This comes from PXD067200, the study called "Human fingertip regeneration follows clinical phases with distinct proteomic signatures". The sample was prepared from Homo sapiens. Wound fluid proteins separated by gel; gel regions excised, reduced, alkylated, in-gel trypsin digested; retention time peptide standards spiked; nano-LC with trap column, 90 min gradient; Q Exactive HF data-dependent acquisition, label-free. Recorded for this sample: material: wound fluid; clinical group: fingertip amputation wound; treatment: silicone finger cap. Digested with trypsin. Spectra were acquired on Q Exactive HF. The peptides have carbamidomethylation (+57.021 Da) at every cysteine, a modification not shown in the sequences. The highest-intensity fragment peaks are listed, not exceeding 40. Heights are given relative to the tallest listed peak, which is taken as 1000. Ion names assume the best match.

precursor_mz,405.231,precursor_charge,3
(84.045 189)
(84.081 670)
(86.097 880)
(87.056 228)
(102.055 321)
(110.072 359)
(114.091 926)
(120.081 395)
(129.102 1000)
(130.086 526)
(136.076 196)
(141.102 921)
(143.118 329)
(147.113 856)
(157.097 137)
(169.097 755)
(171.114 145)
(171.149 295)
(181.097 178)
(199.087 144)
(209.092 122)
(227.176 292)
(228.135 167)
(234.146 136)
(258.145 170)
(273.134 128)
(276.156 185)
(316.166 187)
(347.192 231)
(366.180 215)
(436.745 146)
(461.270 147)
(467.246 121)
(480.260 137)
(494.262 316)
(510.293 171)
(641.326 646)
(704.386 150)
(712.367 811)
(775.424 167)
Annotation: 129.102 is y1-H2O | 114.091 is a1 | 86.097 is imm L/I | 147.113 is y1 | 84.081 is imm K-NH3 | 130.086 is y1-NH3 | 227.176 is a2 | 87.056 is imm N | 510.293 is b5 | 775.424 is y7 | 704.386 is y6 | 461.270 is y4 | 436.745 is y8++ | 480.260 is y9++
Suggested sequence: [Acetyl]-VLSPADKTNVK
Estimated confidence: 99%
Other contenders: -
Mods: acetylation on the N-terminus
Monoisotopic mass: 1212.6714 Da
Explained intensity: 45%
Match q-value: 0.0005
Stretches of unproven order: V1-L2, D6-K7, T8-V10